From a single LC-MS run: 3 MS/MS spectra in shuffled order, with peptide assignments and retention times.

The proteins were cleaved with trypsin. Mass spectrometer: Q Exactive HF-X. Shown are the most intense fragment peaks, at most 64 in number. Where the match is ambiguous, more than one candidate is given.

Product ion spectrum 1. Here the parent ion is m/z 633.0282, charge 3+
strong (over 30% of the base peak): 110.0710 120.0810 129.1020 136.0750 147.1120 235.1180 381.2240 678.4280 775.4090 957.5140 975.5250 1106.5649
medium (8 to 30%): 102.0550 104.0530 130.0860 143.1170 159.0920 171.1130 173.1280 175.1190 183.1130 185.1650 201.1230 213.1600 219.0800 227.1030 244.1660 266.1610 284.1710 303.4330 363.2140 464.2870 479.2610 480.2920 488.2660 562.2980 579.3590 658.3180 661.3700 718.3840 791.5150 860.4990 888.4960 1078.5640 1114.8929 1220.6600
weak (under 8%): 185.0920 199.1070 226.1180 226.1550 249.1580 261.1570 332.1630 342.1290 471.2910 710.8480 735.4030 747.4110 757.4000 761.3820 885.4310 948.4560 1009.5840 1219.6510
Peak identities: immonium E = 102.06, immonium M = 104.05, immonium H = 110.07, y1-H2O = 129.10, y1-NH3 = 130.09, immonium Y = 136.08, int(GI-CO) = 143.12, y1 = 147.11, int(GI) = 171.11, int(IS-CO) = 173.13, int(IS-H2O) = 183.11, int(LV-CO) = 185.17, int(IS) = 201.12, int(LV) = 213.16, int(SM) = 219.08, int(PH) = 235.12, y2-H2O = 266.16, y2 = 284.17, int(ISM) = 332.16, y3-H2O = 363.21, y3 = 381.22, b9-H2O²⁺ = 479.26, y4 = 480.29, b9²⁺ = 488.27, b4 = 562.30, y5 = 579.36, b5 = 661.37, y6 = 678.43, b6 = 718.38, a7 = 747.41, b7-H2O = 757.40, b7 = 775.41, y7 = 791.52, a8 = 860.50, b8 = 888.50, b9-H2O = 957.51, b9 = 975.53, y9 = 1009.58, a10 = 1078.56, b10 = 1106.56, b11 = 1219.65, b11 13C = 1220.66
Rank 1: RLEYVGGISMLVVVPHK, confident, 99%
Elution time: 49.1 minutes

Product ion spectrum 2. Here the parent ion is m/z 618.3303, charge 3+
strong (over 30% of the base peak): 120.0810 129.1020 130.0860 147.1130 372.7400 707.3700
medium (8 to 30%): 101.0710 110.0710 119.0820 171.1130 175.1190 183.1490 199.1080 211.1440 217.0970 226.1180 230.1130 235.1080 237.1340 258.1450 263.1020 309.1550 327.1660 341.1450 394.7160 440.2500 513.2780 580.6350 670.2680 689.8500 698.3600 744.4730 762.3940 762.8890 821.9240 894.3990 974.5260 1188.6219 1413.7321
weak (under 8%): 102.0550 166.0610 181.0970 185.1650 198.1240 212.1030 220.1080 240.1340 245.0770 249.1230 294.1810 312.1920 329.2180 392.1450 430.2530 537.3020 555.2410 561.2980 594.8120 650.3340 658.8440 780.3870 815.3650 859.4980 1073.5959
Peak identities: immonium Q = 101.07, y1-H2O = 129.10, y1-NH3 = 130.09, y1 = 147.11, int(PT-CO) = 171.11, int(PT-H2O) = 181.10, a2 = 183.15, int(QP-CO) = 198.12, int(PT) = 199.11, b2 = 211.14, int(TQ-H2O) = 212.10, int(QP) = 226.12, int(TQ) = 230.11, y2-NH3 = 258.15, b3-H2O = 294.18, int(PTQ-H2O) = 309.16, b3 = 312.19, int(PTQ) = 327.17, int(PQD) = 341.15, y6²⁺ = 372.74, y7²⁺ = 430.25, b4 = 440.25, b5 = 537.30, int(PQDVD) = 555.24, y15³⁺ = 580.64, y10²⁺ = 594.81, y11-NH3²⁺ = 650.33, y11²⁺ = 658.84, int(PQDVDD) = 670.27, y12-H2O²⁺ = 698.36, y12²⁺ = 707.37, y6 = 744.47, y13-H2O²⁺ = 762.39, y13-NH3²⁺ = 762.89, b7 = 780.39, y14²⁺ = 821.92, y7 = 859.50, y8 = 974.53, y9 = 1073.60, y10 = 1188.62, y12 = 1413.73
Rank 1: LPTQPQDVDDVRITQK, confident, 99%
Elution time: 28.8 minutes

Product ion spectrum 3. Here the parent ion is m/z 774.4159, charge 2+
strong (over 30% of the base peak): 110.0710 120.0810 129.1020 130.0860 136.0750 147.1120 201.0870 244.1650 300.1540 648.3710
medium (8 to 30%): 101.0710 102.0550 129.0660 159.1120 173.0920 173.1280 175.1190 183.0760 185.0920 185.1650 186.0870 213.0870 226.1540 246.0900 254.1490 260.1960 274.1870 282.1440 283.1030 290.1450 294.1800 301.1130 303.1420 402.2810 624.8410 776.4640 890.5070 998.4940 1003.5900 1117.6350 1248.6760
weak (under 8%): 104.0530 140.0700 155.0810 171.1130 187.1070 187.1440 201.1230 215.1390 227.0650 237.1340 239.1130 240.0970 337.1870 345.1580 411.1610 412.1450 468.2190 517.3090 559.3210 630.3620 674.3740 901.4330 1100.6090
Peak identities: a1 = 102.06, immonium M = 104.05, immonium F = 120.08, y1-H2O = 129.10, y1-NH3 = 130.09, y1 = 147.11, int(PG) = 155.08, int(AV) = 171.11, a2 = 173.09, int(SL-CO) = 173.13, b2-H2O = 183.08, b2 = 201.09, int(SL) = 201.12, int(KP) = 226.15, int(MN) = 246.09, b3-H2O = 282.14, y2 = 294.18, b3 = 300.15, int(VMN) = 345.16, y10²⁺ = 559.32, y11²⁺ = 624.84, y6-H2O = 630.36, y6 = 648.37, y12²⁺ = 674.37, y7 = 776.46, y8 = 890.51, y9 = 1003.59, y10-NH3 = 1100.61, y10 = 1117.64, y11 = 1248.68
Rank 1: EAVMNINKPGSLFK, confident, 99%
Elution time: 36.2 minutes